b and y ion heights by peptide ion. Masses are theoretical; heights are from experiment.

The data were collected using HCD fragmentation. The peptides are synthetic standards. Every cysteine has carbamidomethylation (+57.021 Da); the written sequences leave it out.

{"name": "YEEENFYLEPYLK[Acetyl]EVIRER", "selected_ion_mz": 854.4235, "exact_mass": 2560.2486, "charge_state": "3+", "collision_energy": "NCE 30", "mz_values": [175.119, 293.113, 422.156, 551.198, 665.241, 672.415, 672.885, 737.407, 793.949, 812.310, 875.480, 949.015, 1006.036, 1070.557, 1135.079, 1199.600, 1344.763], "intensity_values": [7, 39, 11, 5, 2, 1, 51, 29, 56, 4, 100, 49, 52, 36, 51, 9, 2], "assignment": ["y1", "b2", "b3", "b4", "b5", "y5", "y10(2+)", "y11(2+)", "y12(2+)", "b6", "y13(2+)", "y14(2+)", "y15(2+)", "y16(2+)", "y17(2+)", "y18(2+)", "y10"]}

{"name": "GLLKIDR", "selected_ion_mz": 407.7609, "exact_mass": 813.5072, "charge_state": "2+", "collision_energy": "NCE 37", "mz_values": [171.113, 175.119, 266.166, 290.146, 322.708, 403.230, 531.325, 644.409], "intensity_values": [21, 88, 10, 16, 5, 83, 100, 68], "assignment": ["b2", "y1", "y4(2+)", "y2", "y5(2+)", "y3", "y4", "y5"]}

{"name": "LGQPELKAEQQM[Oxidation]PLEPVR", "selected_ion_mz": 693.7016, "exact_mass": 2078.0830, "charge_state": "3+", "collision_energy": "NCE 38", "mz_values": [171.113, 175.119, 274.187, 299.171, 355.713, 371.240, 500.283, 525.267, 613.367, 638.351, 710.420, 721.377, 777.919, 790.411, 837.483, 857.455, 890.967, 966.525, 985.514, 1113.572, 1242.615, 1313.652, 1441.747], "intensity_values": [19, 24, 1, 15, 4, 54, 17, 2, 10, 1, 100, 3, 1, 2, 2, 6, 1, 1, 3, 2, 3, 5, 1], "assignment": ["b2", "y1", "y2", "b3", "y6(2+)", "y3", "y4", "b5", "y5", "b6", "y6", "y12(2+)", "y13(2+)", "b14(2+)", "b8", "y7", "y15(2+)", "b9", "y8", "y9", "y10", "y11", "y12"]}

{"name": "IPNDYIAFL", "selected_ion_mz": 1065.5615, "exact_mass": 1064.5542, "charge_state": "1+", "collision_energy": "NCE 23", "mz_values": [211.144, 279.170, 325.187, 440.214, 603.277, 626.355, 716.361, 787.398, 855.425, 934.467, 952.477], "intensity_values": [2, 1, 3, 11, 75, 3, 100, 82, 2, 75, 17], "assignment": ["b2", "y2", "b3", "b4", "b5", "y5", "b6", "b7", "y7", "b8", "y8"]}